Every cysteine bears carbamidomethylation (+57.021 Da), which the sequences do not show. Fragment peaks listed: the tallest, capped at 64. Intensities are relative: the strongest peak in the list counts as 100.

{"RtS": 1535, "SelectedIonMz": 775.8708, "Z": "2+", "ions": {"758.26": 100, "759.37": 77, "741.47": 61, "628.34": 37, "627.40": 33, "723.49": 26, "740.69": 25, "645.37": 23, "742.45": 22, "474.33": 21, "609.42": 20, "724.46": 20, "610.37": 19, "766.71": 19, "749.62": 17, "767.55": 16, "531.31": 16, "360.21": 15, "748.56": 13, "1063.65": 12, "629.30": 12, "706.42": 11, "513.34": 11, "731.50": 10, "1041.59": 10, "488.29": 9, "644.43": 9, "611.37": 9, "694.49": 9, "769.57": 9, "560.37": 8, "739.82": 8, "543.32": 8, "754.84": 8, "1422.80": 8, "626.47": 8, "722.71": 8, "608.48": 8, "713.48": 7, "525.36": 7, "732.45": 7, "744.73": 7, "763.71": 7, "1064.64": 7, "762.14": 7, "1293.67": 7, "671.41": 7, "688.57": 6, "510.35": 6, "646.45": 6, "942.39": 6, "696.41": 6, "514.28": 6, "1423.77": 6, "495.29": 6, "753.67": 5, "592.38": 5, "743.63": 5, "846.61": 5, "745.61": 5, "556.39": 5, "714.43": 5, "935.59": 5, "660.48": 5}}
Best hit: KEDDQYYVYTVK (confidence 90%)
PTMs: none; Chemical formula: C71H103N15O24; Precursor mass error: -1.9 ppm; Bonds covered: 6 of 11; Source protein: Putative efflux system component YknX (yknX, O31710); Location: 319-330; Measured neutral mass: 1549.727 Da
Fragment annotation:
  510.35 y4+
  609.42 y5+
  935.59 y7+
  1063.65 y8+
  1293.67 y10+
  1422.80 y11+
  488.29 b4+
  942.39 b7+
  1041.59 b8+
  592.38 y5-NH3+
  766.71 precursor-H2O++
  1064.64 y8+ M+1
  1423.77 y11+ M+1

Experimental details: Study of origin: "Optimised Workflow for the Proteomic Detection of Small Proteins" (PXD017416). Taxonomy: Bacillus subtilis subsp. subtilis str. 168. Conditions of this sample: strain: 168 trp+; material: cells (intracellular proteins); extract: Lys-C digest; method: LTQ Orbitrap Elite, CID. The peptide ions were fragmented by CID. The fragment scans are low resolution (about ±0.5 m/z).